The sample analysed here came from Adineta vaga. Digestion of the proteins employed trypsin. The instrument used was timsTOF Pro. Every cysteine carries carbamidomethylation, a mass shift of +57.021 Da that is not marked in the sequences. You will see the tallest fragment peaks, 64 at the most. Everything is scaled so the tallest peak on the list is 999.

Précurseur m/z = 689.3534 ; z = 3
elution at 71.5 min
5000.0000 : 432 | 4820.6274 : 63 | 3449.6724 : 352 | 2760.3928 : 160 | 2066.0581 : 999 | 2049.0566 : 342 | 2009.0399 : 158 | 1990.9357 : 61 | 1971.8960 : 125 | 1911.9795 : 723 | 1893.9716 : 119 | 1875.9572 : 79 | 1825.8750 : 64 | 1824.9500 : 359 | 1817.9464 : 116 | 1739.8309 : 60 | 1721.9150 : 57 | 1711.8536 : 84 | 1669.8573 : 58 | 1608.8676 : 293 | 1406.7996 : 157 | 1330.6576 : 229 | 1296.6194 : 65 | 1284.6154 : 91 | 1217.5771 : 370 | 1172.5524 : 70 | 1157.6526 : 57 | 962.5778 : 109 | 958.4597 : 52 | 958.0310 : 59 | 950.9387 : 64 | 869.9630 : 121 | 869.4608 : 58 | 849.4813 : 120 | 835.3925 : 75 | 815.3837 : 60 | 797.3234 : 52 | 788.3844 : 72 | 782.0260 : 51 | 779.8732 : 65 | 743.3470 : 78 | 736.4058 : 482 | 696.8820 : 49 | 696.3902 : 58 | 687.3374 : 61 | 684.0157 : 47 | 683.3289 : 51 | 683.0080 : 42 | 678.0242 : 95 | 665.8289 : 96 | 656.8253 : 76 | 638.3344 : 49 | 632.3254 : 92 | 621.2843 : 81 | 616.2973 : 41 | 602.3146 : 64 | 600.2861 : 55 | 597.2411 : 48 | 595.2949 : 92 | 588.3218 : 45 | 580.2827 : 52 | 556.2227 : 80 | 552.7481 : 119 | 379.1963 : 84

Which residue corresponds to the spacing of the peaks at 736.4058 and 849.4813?
The gap amounts to 113.0755; the matching residue is leucine or isoleucine (L/I) at residue mass 113.0841.

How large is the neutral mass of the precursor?
M = (m/z − 1.00728) × 3 = 2065.038 Da.

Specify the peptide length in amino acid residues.
19 residues in total.

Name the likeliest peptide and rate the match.
GPSSEAMHLGHLIPFIMTK, confident, 99%

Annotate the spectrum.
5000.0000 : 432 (?) | 4820.6274 : 63 (?) | 3449.6724 : 352 (?) | 2760.3928 : 160 (?) | 2066.0581 : 999 (prec) | 2049.0566 : 342 (?) | 2009.0399 : 158 (y18) | 1990.9357 : 61 (?) | 1971.8960 : 125 (?) | 1911.9795 : 723 (y17) | 1893.9716 : 119 (y17-18) | 1875.9572 : 79 (?) | 1825.8750 : 64 (?) | 1824.9500 : 359 (y16) | 1817.9464 : 116 (?) | 1739.8309 : 60 (?) | 1721.9150 : 57 (?) | 1711.8536 : 84 (?) | 1669.8573 : 58 (b16-18) | 1608.8676 : 293 (y14) | 1406.7996 : 157 (y12) | 1330.6576 : 229 (b13) | 1296.6194 : 65 (?) | 1284.6154 : 91 (?) | 1217.5771 : 370 (b12) | 1172.5524 : 70 (?) | 1157.6526 : 57 (?) | 962.5778 : 109 (y8) | 958.4597 : 52 (?) | 958.0310 : 59 (?) | 950.9387 : 64 (?) | 869.9630 : 121 (y15^2 iso1) | 869.4608 : 58 (y15^2) | 849.4813 : 120 (y7) | 835.3925 : 75 (?) | 815.3837 : 60 (?) | 797.3234 : 52 (b8) | 788.3844 : 72 (?) | 782.0260 : 51 (?) | 779.8732 : 65 (?) | 743.3470 : 78 (?) | 736.4058 : 482 (y6) | 696.8820 : 49 (?) | 696.3902 : 58 (?) | 687.3374 : 61 (?) | 684.0157 : 47 (?) | 683.3289 : 51 (?) | 683.0080 : 42 (?) | 678.0242 : 95 (?) | 665.8289 : 96 (b13^2) | 656.8253 : 76 (b13-18^2) | 638.3344 : 49 (?) | 632.3254 : 92 (?) | 621.2843 : 81 (?) | 616.2973 : 41 (?) | 602.3146 : 64 (?) | 600.2861 : 55 (b12-18^2) | 597.2411 : 48 (?) | 595.2949 : 92 (?) | 588.3218 : 45 (?) | 580.2827 : 52 (?) | 556.2227 : 80 (?) | 552.7481 : 119 (b11^2) | 379.1963 : 84 (y3)

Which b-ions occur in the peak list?
b8, b11, b12 and b13.

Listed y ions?
y3, y6, y7, y8, y12, y14, y15, y16, y17 and y18.

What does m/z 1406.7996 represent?
The peak at m/z 1406.7996 comes from y12, that is, the last 12 residues (HLGHLIPFIMTK), charge 1+.

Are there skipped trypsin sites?
Zero.